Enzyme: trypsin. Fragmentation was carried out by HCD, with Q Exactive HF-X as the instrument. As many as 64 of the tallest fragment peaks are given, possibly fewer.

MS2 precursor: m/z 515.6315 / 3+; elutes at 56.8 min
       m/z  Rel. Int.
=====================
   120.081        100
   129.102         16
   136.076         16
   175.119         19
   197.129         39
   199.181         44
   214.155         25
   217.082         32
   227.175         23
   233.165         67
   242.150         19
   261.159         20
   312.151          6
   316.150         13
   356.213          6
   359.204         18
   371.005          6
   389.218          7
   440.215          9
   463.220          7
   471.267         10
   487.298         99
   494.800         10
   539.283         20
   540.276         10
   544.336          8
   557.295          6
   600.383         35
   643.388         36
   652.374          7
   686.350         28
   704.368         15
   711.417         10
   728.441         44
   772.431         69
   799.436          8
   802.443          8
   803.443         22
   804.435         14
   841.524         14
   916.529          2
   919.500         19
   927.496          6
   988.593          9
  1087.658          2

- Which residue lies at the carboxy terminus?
  The residue is lysine (K).

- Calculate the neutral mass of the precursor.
  Computed: 1543.873 Da. Method: (m/z − 1.00728) × 3.

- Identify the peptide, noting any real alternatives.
  QLSEVFIQLPSRK, probability 0.99

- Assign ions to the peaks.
  487.298 y4; 600.383 y5; 728.441 y6; 841.524 y7; 988.593 y8; 494.800 y8++; 1087.658 y9; 544.336 y9++; 652.374 y11++; 242.150 b2; 557.295 b5; 704.368 b6; 129.102 y1-H2O; 711.417 y6-NH3; 356.213 y6-NH3++; 440.215 b4-H2O; 539.283 b5-H2O; 686.350 b6-H2O; 799.436 b7-H2O; 927.496 b8-H2O; 214.155 a2; 217.082 int. SE; 233.165 int. FI-CO; 261.159 int. FI; 316.150 int. SEV; 389.218 int. FIQ; 463.220 int. SEVF; 120.081 immonium F

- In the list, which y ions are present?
  y4, y5, y6, y7, y8, y9 and y11.

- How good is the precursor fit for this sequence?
  The error is +0.3 ppm relative to the theoretical m/z of 515.6314.

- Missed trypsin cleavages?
  Uncut after R12; total 1.